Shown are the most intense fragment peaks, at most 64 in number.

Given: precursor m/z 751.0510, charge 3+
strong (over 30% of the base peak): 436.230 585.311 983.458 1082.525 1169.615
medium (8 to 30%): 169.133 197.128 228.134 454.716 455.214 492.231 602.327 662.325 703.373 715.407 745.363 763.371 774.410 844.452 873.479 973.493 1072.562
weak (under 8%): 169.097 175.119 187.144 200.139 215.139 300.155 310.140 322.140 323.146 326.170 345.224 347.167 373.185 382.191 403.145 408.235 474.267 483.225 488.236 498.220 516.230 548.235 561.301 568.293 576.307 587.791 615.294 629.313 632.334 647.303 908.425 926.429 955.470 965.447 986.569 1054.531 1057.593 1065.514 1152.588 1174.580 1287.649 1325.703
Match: HGGAIPETYGVPVEEIQEGIR
Certainty: very strong
Mods: none; Molecular formula: C99H155N27O33; Error: +1.4 ppm; Intensity explained: 76%; Bonds covered: 15 of 20; Residues the ladder does not order: H1-A4, P6-E7, G19-I20
Ions assigned: 169.133 (internal VP-CO) | 175.119 (y1) | 197.128 (internal VP) | 300.155 (internal EGI) | 322.140 (internal TYG) | 323.146 (b4) | 326.170 (internal PVE) | 345.224 (y3) | 373.185 (b8-H2O++) | 382.191 (b8++) | 408.235 (a5) | 436.230 (b5) | 454.716 (b9-H2O++) | 455.214 (internal PVEE) | 474.267 (y4) | 483.225 (b10-H2O++) | 492.231 (b10++) | 548.235 (internal PETYG) | 576.307 (y10-H2O++) | 585.311 (y10++) | 602.327 (y5) | 647.303 (internal PETYGV) | 662.325 (b7) | 715.407 (y6) | 763.371 (b8) | 844.452 (y7) | 908.425 (b9-H2O) | 926.429 (b9) | 965.447 (b10-H2O) | 973.493 (y8) | 983.458 (b10) | 1054.531 (a11) | 1072.562 (y9) | 1082.525 (b11) | 1152.588 (y10-NH3) | 1169.615 (y10) | 1325.703 (y12)

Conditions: Recorded for this sample: organism: Synechococcus; treatment: cyanophage infection. The enzyme used for digestion was trypsin. Setup: Q Exactive, HCD.